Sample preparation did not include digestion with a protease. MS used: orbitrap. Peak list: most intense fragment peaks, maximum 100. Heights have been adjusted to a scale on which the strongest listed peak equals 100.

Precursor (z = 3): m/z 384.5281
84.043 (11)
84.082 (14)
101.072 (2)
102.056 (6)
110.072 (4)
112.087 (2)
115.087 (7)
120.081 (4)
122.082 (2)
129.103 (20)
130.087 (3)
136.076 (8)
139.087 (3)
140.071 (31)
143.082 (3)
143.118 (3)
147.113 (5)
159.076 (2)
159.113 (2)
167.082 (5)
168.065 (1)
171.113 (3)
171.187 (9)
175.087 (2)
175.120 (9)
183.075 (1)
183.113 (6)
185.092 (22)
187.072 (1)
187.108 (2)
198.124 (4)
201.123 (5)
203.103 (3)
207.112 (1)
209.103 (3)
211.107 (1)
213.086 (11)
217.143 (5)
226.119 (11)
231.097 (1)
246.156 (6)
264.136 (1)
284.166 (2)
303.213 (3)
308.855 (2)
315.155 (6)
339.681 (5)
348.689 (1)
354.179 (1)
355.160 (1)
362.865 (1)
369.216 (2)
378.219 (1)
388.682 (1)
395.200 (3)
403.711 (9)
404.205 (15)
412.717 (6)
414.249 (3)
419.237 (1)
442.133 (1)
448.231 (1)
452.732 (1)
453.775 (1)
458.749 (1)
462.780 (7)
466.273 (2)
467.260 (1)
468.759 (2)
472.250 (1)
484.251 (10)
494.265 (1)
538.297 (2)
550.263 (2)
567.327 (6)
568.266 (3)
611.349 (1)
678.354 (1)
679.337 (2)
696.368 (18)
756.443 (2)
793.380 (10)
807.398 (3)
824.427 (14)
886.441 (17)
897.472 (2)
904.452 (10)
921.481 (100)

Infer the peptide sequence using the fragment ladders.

From precursor m/z 384.5281 and charge 3+, the neutral mass comes to 1150.562 Da.

With water plus a proton (19.018) as the starting point, the y ladder from the C-terminus reads:
y1 147.113: +128.095 = K
y2 303.213: +156.100 = R
y3 466.273: +163.060 = Y
y4 567.327: +101.054 = T
y5 696.368: +129.041 = E
y6 824.427: +128.059 = Q
y7 921.481: +97.054 = P
Step from the last y ion to MH+: 230.09 = a mass that would fit E + T

What the steps support is <230.09>PQETYRK; they leave the rest open.

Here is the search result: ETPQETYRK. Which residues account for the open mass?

The gap of 230.09 is ET, calculated 230.090.
Its calculated mass is 1150.562 Da, and the precursor gives 1150.562.

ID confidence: 99%
Assigned peaks: 147.113 is y1, 303.213 is y2, 466.273 is y3, 567.327 is y4, 284.166 is y4^2+, 696.368 is y5, 348.689 is y5^2+, 824.427 is y6, 412.717 is y6^2+, 921.481 is y7, 231.097 is b2, 129.103 is y1-H2O, 130.087 is y1-NH3, 678.354 is y5-H2O, 679.337 is y5-NH3, 339.681 is y5-H2O^2+, 807.398 is y6-NH3, 403.711 is y6-H2O^2+, 404.205 is y6-NH3^2+, 904.452 is y7-NH3, 452.732 is y7-NH3^2+, 213.086 is b2-H2O, 102.056 is a1, 203.103 is a2, 198.124 is int PQ-CO, 226.119 is int PQ, 355.160 is int PQE, 550.263 is int ETYR, 84.082 is imm(K-NH3), 101.072 is imm(Q), 112.087 is imm(R-NH3), 136.076 is imm(Y)